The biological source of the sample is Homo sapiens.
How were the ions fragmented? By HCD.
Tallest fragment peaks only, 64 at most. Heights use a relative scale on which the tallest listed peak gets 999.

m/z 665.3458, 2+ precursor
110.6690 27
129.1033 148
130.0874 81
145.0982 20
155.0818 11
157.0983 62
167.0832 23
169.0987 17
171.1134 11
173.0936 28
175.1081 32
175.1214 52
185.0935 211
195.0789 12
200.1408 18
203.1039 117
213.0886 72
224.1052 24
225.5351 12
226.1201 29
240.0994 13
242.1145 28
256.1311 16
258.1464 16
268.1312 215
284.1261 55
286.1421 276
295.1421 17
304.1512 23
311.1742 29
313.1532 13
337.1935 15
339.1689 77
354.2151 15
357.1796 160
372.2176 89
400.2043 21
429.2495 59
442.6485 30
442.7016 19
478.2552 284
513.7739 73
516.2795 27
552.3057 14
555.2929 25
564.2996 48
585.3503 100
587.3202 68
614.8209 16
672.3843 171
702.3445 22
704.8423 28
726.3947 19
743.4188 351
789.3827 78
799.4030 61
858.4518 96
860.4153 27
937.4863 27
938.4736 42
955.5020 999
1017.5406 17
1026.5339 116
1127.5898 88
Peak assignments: 175.1214 = y1, 585.3503 = y5, 672.3843 = y6, 743.4188 = y7, 372.2176 = y7²⁺, 858.4518 = y8, 955.5020 = y9, 478.2552 = y9²⁺, 1026.5339 = y10, 513.7739 = y10²⁺, 1127.5898 = y11, 564.2996 = y11²⁺, 614.8209 = y12²⁺, 203.1039 = b2, 304.1512 = b3, 726.3947 = y7-NH3, 937.4863 = y9-H2O, 938.4736 = y9-NH3, 555.2929 = y11-H2O²⁺, 185.0935 = b2-H2O, 286.1421 = b3-H2O, 357.1796 = b4-H2O, 175.1081 = a2, 145.0982 = int. TA-CO, 155.0818 = int. GP, 169.0987 = int. AP, 173.0936 = int. TA, 213.0886 = int. PD, 224.1052 = int. SGP-H2O, 226.1201 = int. PQ, 242.1145 = int. SGP, 284.1261 = int. APD, 313.1532 = int. ASGP, 354.2151 = int. PQK
Peptide: TTTAPDASGPQKR
Conf.: very strong, 99%
Molecular formula: C54H92N18O21
Calculated monoisotopic mass: 1328.6684 Da
Share of listed intensity explained: 75%
Protein's organism: Homo sapiens